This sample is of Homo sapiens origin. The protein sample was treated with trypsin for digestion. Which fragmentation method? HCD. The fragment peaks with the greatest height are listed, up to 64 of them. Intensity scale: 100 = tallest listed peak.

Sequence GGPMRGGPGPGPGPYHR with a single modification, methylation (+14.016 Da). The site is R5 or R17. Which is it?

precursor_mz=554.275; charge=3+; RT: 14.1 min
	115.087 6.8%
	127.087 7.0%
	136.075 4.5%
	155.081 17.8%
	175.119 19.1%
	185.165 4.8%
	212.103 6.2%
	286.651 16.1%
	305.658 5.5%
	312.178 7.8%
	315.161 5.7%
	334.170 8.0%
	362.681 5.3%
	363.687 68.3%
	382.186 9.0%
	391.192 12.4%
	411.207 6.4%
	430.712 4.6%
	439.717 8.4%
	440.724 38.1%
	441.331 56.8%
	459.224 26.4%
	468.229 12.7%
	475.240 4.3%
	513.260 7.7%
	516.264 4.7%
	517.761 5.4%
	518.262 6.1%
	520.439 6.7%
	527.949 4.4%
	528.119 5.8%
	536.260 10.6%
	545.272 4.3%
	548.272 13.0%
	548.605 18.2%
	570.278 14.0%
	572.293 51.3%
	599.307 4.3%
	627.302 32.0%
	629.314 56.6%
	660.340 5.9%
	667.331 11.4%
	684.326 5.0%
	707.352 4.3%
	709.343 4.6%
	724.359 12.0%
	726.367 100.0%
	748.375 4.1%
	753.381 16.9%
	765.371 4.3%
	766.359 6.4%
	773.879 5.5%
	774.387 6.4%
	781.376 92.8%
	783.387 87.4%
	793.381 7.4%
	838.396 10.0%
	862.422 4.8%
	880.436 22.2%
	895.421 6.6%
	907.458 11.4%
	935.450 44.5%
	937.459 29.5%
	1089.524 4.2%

The modification must be on R5, not on R17, to fit y(6) at 726.367, b(9) at 781.376 and y(7) at 783.387. Result: site R5, GGPMR(me)GGPGPGPGPYHR.

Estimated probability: 0.99
Annotated peaks:
y(6) 726.367
b(9) 781.376
y(7) 783.387
y(6)++ 363.687
y(5) 629.314
y(4) 572.293
b(11) 935.450
y(8)++ 440.724
b(7) 627.302
y(9) 937.459
b(11)-H2O++ 459.224
y(8) 880.436
y(1) 175.119
parent-NH3+++ 548.605
int. GP 155.081
a(9) 753.381
y(4)++ 286.651
b(6) 570.278
parent-H2O+++ 548.272
b(11)++ 468.229
b(9)++ 391.192
b(8) 724.359
a(11) 907.458
b(13)-H2O++ 536.260
b(9)-H2O++ 382.186
b(10)++ 439.717
y(2) 312.178
b(5) 513.260
int. GP-CO 127.087
y(7)-NH3 766.359
b(3) 212.103
y(10)++ M+1 518.262
y(5)++ 315.161
y(10)++ 517.761
b(8)++ 362.681
y(15)+++ 516.264
b(10)-H2O++ 430.712
y(6)-NH3 709.343
imm(Y) 136.075
a(7) 599.307
y(15)-NH3++ 765.371
y(3) 475.240
b(13) 1089.524